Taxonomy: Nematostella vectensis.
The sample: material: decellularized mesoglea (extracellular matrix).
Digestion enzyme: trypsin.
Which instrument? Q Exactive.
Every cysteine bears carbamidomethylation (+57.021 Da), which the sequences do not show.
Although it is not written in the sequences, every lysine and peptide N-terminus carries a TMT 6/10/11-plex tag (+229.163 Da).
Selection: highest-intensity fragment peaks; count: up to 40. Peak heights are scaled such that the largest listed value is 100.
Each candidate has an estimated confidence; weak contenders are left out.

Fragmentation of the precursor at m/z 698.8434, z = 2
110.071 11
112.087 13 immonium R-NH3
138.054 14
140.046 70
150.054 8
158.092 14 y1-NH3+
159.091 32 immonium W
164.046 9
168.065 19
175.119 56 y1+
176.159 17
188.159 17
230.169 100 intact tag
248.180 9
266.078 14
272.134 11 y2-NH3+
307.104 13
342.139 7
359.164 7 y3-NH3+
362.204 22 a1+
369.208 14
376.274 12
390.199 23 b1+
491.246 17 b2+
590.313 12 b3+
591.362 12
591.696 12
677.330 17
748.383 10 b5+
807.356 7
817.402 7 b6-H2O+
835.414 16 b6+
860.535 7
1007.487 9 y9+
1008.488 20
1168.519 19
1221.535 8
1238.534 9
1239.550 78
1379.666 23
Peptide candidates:
1. CTVTGSWSNR | confident
Mods: only the fixed ones
Molecular formula: C55[13C]4H94N17[15N]O19S
Bonds covered: 6 of 9
Source protein: Sushi domain-containing protein (NEMVEDRAFT_v1g24368, A7SIG1)
Position in protein: 218-227
Species: Nematostella vectensis
Measured neutral mass: 1395.672 Da
Residues the ladder does not order: T4-G5, W7-N9